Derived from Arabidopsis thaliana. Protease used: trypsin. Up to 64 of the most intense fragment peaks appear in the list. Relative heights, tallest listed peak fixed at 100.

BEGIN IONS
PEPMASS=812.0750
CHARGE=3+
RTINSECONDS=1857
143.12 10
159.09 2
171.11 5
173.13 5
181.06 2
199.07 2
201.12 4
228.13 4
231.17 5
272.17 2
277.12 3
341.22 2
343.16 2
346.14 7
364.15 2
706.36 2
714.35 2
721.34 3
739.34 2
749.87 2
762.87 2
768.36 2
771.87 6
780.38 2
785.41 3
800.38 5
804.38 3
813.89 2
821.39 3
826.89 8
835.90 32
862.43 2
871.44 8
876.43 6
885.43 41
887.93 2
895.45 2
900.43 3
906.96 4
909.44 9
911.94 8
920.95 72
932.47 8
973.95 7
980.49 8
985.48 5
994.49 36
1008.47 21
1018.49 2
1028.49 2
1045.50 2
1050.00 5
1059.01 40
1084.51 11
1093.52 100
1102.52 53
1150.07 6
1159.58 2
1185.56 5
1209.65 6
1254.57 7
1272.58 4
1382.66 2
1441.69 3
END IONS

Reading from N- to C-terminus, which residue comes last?
It is valine (V).

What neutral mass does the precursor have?
It comes to 2433.203 Da, via (m/z − 1.00728) × 3.

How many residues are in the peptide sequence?
Residues: 24.

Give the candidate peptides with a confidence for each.
GLGDSSSSLKPTSSHTQVAFESIV
Conf.: 99%

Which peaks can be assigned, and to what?
y(2) +IV at 231.17, b(2) +GL at 171.11, b(3) +G at 228.13, b(4) +D at 343.16, b(9) at 804.38, b(10) +K at 932.47, b(15) at 1441.69, b(15)^2 at 721.34, b(16)^2 +T at 771.87, b(17)^2 +Q at 835.90, b(18)^2 +V at 885.43, b(19)^2 +A at 920.95, b(20)^2 +F at 994.49, b(21)^2 +E at 1059.01, b(22)^2 +S at 1102.52, b(16)-18^2 at 762.87, b(17)-18^2 at 826.89, b(18)-18^2 at 876.43, b(19)-18^2 at 911.94, b(20)-18^2 at 985.48, b(21)-18^2 at 1050.00, b(22)-18^2 at 1093.52, b(23)-18^2 at 1150.07, a(2) at 143.12, internal-SL-28 at 173.13, internal-SL at 201.12, internal-FE at 277.12, internal-FES-18 at 346.14, internal-FES at 364.15

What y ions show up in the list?
y2.

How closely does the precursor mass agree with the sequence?
m/z calculated: 812.0747. Resulting error: +0.3 ppm.

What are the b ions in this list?
b2, b3, b4, b9, b10, b15, b16, b17, b18, b19, b20, b21 and b22.